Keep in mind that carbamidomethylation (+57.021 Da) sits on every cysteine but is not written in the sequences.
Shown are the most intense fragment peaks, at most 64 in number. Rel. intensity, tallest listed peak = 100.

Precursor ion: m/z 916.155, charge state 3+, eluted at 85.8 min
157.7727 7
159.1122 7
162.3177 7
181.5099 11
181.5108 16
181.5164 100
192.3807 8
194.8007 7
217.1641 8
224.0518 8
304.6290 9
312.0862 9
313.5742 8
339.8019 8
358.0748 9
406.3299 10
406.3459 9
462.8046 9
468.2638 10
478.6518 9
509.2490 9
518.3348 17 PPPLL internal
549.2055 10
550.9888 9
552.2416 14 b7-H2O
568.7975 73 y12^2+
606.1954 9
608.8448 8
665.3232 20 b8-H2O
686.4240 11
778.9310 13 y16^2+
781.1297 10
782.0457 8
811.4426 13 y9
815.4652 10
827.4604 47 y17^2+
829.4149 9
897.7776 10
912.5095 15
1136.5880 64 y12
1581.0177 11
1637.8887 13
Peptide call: [Gln->pyro-Glu]-QLGSGGSLLEPAPPPLLPPMPGSGAGPLR, 60%
Neutral mass: 2745.443 Da

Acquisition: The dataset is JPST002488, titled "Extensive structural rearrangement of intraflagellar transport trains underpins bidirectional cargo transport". Source organism: Chlamydomonas reinhardtii. Recorded for this sample: strain: CC-4422 (dhc1b-3, mt+); genotype: dhc1b-3 temperature-sensitive dynein-2 heavy chain mutant; material: cilia; treatment: 34 °C for 10 hours, in situ DSSO cross-linking; medium: Tris-acetate-phosphate (TAP); extract: DSSO cross-linked peptides, size exclusion chromatography fraction; fraction: SEC B2. The digesting enzyme was trypsin. Spectra were acquired on Orbitrap Eclipse.